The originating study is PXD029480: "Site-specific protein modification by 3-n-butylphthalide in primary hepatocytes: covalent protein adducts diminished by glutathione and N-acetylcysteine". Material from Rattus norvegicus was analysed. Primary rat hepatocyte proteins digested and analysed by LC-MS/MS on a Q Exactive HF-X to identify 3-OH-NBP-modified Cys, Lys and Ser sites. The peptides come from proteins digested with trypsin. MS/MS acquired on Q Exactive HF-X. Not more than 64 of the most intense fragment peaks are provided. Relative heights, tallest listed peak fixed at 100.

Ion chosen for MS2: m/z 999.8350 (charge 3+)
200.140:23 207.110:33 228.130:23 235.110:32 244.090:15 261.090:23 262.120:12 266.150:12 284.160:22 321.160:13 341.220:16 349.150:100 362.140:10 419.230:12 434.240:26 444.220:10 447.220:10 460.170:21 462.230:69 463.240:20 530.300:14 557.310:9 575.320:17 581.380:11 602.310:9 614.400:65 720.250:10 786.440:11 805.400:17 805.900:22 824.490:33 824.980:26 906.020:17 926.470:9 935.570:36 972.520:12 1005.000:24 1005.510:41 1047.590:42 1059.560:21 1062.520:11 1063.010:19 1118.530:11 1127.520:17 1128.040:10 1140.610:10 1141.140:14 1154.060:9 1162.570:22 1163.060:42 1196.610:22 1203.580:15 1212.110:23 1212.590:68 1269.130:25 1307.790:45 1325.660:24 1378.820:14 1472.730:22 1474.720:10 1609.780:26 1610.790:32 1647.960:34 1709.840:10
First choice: SFNLIVAEDGTAAVHFEHSWGDGVAVLR
Certainty: 99%
Other candidates: nothing close
Modifications: none | Formula: C135H201N37O41 | Theoretical neutral mass: 2996.4781 Da | Explained intensity: 52% | Bond coverage: 15 of 27 | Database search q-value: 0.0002 | Precursor neutral mass: 2996.483 Da | Order not shown by the fragments: S1-F2, A7-E8, G10-V14, G21-D22, G23-R28
Identified fragments: 349.150: b3 | 462.230: b4 | 614.400: y6 | 1005.510: y19^2+ iso1 | 207.110: a2 | 1610.790: y14 iso1 | 235.110: b2 | 434.240: a4 | 1609.780: y14 | 1005.000: y19^2+ | 1325.660: y12 | 1212.110: y23^2+ | 805.900: y14^2+ iso1 | 1472.730: y13 | 1162.570: y22^2+ | 1196.610: y11 | 1059.560: y10 | 575.320: b5 | 805.400: y14^2+ | 341.220: int NLI | 1203.580: y23-NH3^2+ | 321.160: a3 | 972.520: y9 | 262.120: int FN | 1118.530: y21-NH3^2+ | 1062.520: y20^2+ | 786.440: y8 | 444.220: b4-H2O | 1154.060: y22-NH3^2+ | 557.310: b5-H2O